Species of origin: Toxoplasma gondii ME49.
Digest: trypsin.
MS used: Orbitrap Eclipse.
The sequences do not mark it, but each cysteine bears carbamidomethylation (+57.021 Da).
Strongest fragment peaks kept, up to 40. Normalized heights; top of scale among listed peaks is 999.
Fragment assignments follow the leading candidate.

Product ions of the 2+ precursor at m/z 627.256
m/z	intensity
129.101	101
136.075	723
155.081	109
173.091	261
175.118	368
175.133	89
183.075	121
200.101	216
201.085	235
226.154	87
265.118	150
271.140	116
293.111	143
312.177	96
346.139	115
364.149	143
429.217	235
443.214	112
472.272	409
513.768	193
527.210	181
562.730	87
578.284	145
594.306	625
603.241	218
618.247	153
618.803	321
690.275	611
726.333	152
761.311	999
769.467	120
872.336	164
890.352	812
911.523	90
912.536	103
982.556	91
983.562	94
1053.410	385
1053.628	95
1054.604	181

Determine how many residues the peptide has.
10 residues.

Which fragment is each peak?
y1 175.118 | y2 312.177 | y3 443.214 | y4 603.241 | y5 690.275 | y6 761.311 | y7 890.352 | y8 1053.410 | y8++ 527.210 | y9++ 562.730 | b2 201.085 | b3 364.149 | y7-H2O 872.336 | b2-H2O 183.075 | b3-H2O 346.139 | a2 173.091 | p-H2O++ 618.247 | int YE-CO 265.118 | int YE 293.111 | Imm-Y 136.075

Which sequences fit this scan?
EAYEASCMHR
ID confidence: firm

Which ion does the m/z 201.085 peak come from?
m/z 201.085 is identified as b2, representing the first 2 residues (EA), charge 1+.

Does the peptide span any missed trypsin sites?
Zero missed sites.

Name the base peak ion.
The peak at m/z 761.311 is y6: the last 6 residues (ASCMHR), charge 1+.